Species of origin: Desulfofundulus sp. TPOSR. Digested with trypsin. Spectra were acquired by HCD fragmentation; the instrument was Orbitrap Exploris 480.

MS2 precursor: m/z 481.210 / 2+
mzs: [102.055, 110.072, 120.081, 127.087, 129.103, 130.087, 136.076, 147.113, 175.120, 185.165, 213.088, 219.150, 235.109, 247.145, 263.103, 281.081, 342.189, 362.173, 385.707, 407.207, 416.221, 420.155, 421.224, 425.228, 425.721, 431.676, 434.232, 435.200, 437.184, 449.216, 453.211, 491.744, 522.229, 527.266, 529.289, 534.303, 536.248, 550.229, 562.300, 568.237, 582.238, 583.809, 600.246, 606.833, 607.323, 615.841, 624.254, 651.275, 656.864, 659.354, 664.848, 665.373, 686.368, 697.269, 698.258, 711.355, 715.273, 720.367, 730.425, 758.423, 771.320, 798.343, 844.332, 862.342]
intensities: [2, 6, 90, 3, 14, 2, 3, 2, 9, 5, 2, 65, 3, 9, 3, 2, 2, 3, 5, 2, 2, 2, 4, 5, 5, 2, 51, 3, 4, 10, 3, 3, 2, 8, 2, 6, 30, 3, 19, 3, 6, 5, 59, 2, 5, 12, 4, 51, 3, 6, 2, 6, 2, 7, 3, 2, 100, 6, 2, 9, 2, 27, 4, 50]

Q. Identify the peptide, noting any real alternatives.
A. VFDYRDM[Oxidation]
Conf.: 99%

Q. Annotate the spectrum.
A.
- 281.081: y2
- 437.184: y3
- 600.246: y4
- 715.273: y5
- 862.342: y6
- 431.676: y6^2
- 247.145: b2
- 362.173: b3
- 102.055: y1-CH4SO
- 420.155: y3-NH3
- 536.248: y4-CH4SO
- 582.238: y4-H2O
- 651.275: y5-CH4SO
- 697.269: y5-H2O
- 798.343: y6-CH4SO
- 844.332: y6-H2O
- 219.150: a2
- 235.109: FD-CO internal
- 263.103: FD internal
- 435.200: DYR internal
- 550.229: DYRD internal
- 120.081: imm. F
- 136.076: imm. Y

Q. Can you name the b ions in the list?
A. b2 and b3.

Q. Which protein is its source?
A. Phenylacetate-coenzyme A ligase (SAMN02745219_00225, A0A1M6APC6, Desulfofundulus thermosubterraneus), residues 422 to 428.

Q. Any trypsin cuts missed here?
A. The missed-cleavage count is 1, with no cut after R5.

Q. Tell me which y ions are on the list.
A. y2, y3, y4, y5 and y6.